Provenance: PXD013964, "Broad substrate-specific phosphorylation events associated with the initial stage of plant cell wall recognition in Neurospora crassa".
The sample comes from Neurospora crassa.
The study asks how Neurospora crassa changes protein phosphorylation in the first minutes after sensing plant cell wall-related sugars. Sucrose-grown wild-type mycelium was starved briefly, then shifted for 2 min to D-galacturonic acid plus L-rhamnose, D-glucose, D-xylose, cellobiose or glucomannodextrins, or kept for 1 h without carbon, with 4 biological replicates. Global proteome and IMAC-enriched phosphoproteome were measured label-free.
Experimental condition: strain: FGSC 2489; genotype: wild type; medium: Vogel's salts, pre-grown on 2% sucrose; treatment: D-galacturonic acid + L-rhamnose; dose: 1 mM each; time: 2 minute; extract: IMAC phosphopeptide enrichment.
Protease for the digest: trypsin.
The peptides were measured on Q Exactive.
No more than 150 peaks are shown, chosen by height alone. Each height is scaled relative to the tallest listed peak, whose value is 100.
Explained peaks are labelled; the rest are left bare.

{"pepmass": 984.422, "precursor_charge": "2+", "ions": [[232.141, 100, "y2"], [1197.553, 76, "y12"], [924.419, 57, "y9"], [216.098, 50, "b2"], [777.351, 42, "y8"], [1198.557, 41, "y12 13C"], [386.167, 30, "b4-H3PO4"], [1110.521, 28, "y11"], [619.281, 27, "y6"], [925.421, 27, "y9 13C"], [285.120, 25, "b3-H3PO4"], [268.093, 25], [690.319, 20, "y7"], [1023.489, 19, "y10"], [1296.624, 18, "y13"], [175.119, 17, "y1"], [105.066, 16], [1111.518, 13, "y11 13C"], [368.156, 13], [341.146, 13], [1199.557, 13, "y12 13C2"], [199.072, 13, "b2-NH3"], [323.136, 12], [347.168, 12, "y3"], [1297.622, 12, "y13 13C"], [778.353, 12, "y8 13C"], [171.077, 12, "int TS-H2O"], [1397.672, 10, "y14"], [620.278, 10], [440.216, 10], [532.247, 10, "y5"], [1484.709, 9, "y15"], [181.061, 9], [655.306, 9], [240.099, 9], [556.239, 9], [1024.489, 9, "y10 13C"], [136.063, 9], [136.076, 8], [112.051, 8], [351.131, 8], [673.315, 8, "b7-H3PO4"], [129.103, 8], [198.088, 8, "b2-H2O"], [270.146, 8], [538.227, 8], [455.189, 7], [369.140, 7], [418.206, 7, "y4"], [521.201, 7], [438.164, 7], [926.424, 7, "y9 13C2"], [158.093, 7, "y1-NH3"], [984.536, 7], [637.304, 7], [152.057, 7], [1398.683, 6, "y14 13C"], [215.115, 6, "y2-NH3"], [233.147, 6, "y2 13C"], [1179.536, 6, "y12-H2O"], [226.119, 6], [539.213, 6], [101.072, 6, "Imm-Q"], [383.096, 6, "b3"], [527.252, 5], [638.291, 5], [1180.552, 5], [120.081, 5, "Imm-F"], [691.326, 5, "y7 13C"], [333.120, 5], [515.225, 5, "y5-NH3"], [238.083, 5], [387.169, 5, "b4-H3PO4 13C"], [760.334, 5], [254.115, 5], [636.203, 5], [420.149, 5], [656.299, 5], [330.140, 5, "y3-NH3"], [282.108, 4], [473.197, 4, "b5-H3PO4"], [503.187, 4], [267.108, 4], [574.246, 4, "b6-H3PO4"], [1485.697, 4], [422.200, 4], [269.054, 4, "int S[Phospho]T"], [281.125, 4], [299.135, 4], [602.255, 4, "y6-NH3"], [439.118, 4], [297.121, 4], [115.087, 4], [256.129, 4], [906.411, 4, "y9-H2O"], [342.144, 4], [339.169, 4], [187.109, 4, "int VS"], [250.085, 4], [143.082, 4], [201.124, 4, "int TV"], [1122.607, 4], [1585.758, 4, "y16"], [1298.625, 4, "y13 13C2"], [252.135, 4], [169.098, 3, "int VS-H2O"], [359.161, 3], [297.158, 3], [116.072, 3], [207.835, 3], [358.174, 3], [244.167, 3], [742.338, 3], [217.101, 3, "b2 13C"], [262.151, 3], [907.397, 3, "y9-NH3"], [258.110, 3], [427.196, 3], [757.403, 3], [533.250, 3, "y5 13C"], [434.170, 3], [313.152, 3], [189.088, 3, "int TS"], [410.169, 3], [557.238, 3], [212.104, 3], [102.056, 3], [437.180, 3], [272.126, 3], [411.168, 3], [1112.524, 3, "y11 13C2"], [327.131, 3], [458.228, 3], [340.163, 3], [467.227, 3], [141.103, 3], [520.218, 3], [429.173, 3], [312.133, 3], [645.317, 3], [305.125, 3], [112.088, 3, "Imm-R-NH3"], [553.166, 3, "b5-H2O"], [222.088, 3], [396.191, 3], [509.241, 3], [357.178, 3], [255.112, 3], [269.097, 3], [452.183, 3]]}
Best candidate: SQS[Phospho]TSTVSSVFSASNADGR [98%]
PTMs: phosphorylation on S3; Molecular formula: C75H123N24O36P; Theoretical neutral mass: 1966.8269 Da; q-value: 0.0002; Protein match: DUF718 domain-containing protein (NCU01970, Q7SE90); Location: 32-50; Protein's organism: Neurospora crassa; Precursor neutral mass: 1966.829 Da